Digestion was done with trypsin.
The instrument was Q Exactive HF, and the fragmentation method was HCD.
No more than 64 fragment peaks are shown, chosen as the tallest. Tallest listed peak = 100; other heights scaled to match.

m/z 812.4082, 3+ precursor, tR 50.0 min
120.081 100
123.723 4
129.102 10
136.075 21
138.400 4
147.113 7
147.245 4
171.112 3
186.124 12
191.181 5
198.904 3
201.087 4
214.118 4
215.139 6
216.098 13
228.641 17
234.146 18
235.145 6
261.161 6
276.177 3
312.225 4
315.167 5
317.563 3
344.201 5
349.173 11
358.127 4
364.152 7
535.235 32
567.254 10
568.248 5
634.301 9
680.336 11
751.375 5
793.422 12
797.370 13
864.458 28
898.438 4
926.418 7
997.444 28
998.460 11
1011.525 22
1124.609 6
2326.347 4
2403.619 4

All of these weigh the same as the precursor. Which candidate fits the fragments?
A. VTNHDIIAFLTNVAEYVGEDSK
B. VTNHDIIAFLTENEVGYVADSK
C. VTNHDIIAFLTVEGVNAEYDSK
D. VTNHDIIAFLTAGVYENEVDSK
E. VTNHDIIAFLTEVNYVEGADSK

VTNHDIIAFLTNVAEYVGEDSK, candidate A. Count of matched b and y ions: 15 for A, 10 for B, 10 for C, 10 for D and 10 for E.

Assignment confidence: 0.98
Peak identities:
120.081 immonium F
129.102 y1-H2O
136.075 immonium Y
147.113 y1
171.112 int VA
186.124 int NV-CO
201.087 int AE
214.118 int NV
215.139 int LT
216.098 int TN
234.146 y2
261.161 int FL
315.167 b3
349.173 y3
364.152 int AEY
535.235 y5
567.254 b5
634.301 y6
680.336 b6
793.422 b7
797.370 y7
864.458 b8
926.418 y8
997.444 y9
1011.525 b9
1124.609 b10